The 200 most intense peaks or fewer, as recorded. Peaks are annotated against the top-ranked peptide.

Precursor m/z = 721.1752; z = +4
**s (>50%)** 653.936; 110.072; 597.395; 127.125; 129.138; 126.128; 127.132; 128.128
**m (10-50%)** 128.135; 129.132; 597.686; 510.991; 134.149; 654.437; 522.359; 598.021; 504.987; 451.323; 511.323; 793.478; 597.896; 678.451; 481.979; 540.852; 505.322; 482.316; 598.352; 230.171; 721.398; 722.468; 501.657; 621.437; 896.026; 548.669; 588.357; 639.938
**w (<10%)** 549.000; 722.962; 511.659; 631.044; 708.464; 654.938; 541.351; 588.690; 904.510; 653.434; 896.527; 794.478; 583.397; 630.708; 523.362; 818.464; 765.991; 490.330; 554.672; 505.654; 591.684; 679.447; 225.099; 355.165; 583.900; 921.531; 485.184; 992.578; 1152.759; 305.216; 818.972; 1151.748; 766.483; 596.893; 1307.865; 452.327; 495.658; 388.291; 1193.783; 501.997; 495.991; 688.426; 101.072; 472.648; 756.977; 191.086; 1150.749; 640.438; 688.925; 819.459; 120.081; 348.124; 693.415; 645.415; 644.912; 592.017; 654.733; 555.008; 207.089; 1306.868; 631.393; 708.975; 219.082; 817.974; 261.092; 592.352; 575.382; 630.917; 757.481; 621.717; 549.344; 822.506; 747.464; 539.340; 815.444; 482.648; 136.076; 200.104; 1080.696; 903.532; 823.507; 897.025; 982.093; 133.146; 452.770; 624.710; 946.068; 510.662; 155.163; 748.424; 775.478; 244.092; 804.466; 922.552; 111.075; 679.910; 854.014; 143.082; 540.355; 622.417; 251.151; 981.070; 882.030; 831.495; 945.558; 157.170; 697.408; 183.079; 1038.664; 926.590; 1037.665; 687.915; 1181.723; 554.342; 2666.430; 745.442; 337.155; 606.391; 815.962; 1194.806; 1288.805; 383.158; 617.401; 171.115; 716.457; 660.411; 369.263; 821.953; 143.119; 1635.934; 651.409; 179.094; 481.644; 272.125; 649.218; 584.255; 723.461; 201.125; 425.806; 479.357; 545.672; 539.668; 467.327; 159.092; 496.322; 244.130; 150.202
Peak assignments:
| m/z | ion |
|---|---|
| 653.936 | b6^2 |
| 110.072 | immonium H |
| 597.395 | b5^2 |
| 127.125 | reporter |
| 129.138 | reporter |
| 126.128 | reporter |
| 127.132 | reporter |
| 128.128 | reporter |
| 128.135 | reporter |
| 129.132 | reporter |
| 597.686 | b10^3 |
| 510.991 | b8^3 |
| 134.149 | reporter |
| 654.437 | b6^2 13C |
| 522.359 | y2 |
| 598.021 | b10^3 13C |
| 451.323 | y1 |
| 511.323 | b8^3 13C |
| 597.896 | b5^2 13C |
| 678.451 | y4 |
| 481.979 | b7^3 |
| 540.852 | b4^2 |
| 482.316 | b7^3 13C |
| 598.352 | b10^3 13C2 |
| 896.026 | b10^2 |
| 511.659 | b8^3 13C2 |
| 631.044 | b11^3 13C |
| 654.938 | b6^2 13C2 |
| 541.351 | b4^2 13C |
| 896.527 | b10^2 13C |
| 630.708 | b11^3 |
| 523.362 | y2 13C |
| 765.991 | b8^2 |
| 490.330 | b3^2 |
| 554.672 | b9^3 |
| 225.099 | HS internal |
| 485.184 | HSME internal |
| 305.216 | tag ion |
| 1307.865 | b6 13C |
| 452.327 | y1 13C |
| 1193.783 | b5 |
| 101.072 | immonium Q |
| 756.977 | b8-H2O^2 |
| 191.086 | SM-CO internal |
| 348.124 | SME internal |
| 555.008 | b9^3 13C |
| 207.089 | HS-H2O internal |
| 1306.868 | b6 |
| 219.082 | SM internal |
| 261.092 | ME internal |
| 757.481 | b8-H2O^2 13C |
| 822.506 | b9-H2O^2 |
| 482.648 | b7^3 13C2 |
| 200.104 | AQ internal |
| 1080.696 | b4 |
| 903.532 | y6-NH3 |
| 897.025 | b10^2 13C2 |
| 133.146 | reporter |
| 946.068 | b11^2 13C |
| 111.075 | immonium H 13C |
| 251.151 | LH internal |
| 981.070 | b12^2 |
| 945.558 | b11^2 |
| 171.115 | VA internal |
| 369.263 | b1^2 |
| 143.119 | VA-CO internal |
| 425.806 | b2^2 |
Candidate: (tmtpro)-K(tmtpro)LETLLHSMEVAQNGVAK(tmtpro) picked at isotope +1 (high, 90%)
Formula: C109[13C]21H221N27[15N]6O36S
Order not fixed by the main ion series: Q13-N14, G15-V16

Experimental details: Sampled organism(s): Mus musculus. Conditions of this sample: material: medial prefrontal cortex. Enzymatic digestion was performed using trypsin. MS/MS acquired on Orbitrap Fusion Lumos.